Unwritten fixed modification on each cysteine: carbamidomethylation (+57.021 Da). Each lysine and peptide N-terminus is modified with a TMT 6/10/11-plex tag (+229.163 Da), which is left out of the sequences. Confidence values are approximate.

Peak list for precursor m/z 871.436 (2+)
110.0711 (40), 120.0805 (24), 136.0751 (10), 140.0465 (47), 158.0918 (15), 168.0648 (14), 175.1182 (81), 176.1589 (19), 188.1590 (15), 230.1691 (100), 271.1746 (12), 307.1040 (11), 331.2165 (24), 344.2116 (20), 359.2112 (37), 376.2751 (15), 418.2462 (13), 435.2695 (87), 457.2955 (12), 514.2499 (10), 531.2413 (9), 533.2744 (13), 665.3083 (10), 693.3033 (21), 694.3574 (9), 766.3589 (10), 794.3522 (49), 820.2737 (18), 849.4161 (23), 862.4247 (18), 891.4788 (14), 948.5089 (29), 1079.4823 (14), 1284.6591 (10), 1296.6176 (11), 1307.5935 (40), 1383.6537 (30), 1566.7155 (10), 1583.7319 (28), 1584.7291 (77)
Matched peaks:
- 120.0805: immonium F
- 158.0918: y(1)-NH3
- 175.1182: y(1)
- 230.1691: cleaved tag
- 271.1746: y(2)-NH3
- 331.2165: a(1)
- 359.2112: b(1)
- 418.2462: a(2)
- 435.2695: y(3)
- 514.2499: int PTSID
- 533.2744: b(3)
- 665.3083: a(4)
- 693.3033: b(4)
- 766.3589: a(5)
- 794.3522: b(5)
- 862.4247: p-H2O^2
- 948.5089: y(8)
- 1079.4823: b(8)
- 1296.6176: y(11)
- 1307.5935: b(10)
- 1383.6537: y(12)
Proposed peptide: ESSCTPTSIDFLR [confident]
Molecular formula: C71[13C]4H121N18[15N]O26S
Calculated mass: 1740.8555 Da
Explained intensity: 62%
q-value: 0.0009
Measured neutral mass: 1740.857 Da

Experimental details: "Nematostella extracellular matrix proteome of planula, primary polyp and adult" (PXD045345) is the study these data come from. This one is from Nematostella vectensis. Recorded for this sample: material: decellularized mesoglea (extracellular matrix). Cleavage enzyme: trypsin. MS used: Q Exactive.